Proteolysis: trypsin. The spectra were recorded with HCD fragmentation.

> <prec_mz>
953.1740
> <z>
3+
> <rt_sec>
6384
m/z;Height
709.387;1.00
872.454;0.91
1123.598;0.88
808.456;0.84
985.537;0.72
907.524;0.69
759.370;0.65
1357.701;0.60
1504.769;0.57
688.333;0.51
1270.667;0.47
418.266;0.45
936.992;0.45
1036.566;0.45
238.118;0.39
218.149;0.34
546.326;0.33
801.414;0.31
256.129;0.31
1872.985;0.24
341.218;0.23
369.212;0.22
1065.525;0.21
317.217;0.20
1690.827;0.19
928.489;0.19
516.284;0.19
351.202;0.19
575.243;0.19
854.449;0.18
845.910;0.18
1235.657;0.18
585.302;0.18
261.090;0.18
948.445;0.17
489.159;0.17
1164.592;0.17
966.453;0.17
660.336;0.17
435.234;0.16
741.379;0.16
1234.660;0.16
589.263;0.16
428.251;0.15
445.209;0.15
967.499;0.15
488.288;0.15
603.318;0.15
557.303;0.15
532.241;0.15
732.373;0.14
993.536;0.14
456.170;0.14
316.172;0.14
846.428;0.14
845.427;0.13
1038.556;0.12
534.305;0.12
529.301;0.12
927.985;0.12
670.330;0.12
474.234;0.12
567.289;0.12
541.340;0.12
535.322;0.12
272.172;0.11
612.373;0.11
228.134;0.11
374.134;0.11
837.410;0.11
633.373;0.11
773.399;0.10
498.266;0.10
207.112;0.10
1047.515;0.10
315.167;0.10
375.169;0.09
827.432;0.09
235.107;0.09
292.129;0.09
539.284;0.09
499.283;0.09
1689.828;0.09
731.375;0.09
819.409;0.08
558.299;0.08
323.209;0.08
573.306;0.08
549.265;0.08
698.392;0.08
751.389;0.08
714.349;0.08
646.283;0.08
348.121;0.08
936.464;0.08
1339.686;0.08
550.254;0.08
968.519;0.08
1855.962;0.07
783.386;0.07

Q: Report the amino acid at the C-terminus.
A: The residue is lysine (K).

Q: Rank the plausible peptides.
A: AIMESGVALLPGTIFSFSEVVYQTVAK - firm, 99%

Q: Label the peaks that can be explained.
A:
709.39  y6
872.45  b9
1123.60  y10
808.46  y7
985.54  b10
907.52  y8
759.37  b8
1357.70  y12
1504.77  y13
688.33  b7
1270.67  y11
418.27  y4
936.99  y17 2+
1036.57  y9
238.12  PGT-H2O internal
218.15  y2
546.33  y5
256.13  PGT internal
1872.99  y17
341.22  GVAL internal
369.21  LPGT internal
317.22  y3
928.49  y17-H2O 2+ iso1
516.28  PGTIF internal
854.45  b9-H2O
261.09  ME internal
660.34  a7
589.26  b6
445.21  b4
532.24  b5
993.54  y18 2+
316.17  b3
529.30  y5-NH3
927.99  y17-H2O 2+
228.13  GVA internal
207.11  FS-CO internal
315.17  SGVA internal
235.11  FS internal
292.13  YQ internal
731.38  a8
348.12  MES internal
1339.69  y12-H2O

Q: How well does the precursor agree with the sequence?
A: The calculated m/z comes out at 953.1734, for an error of +0.6 ppm.

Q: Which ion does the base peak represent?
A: The signal at m/z 709.387 is annotated y6: the last 6 residues (YQTVAK), charge 1+.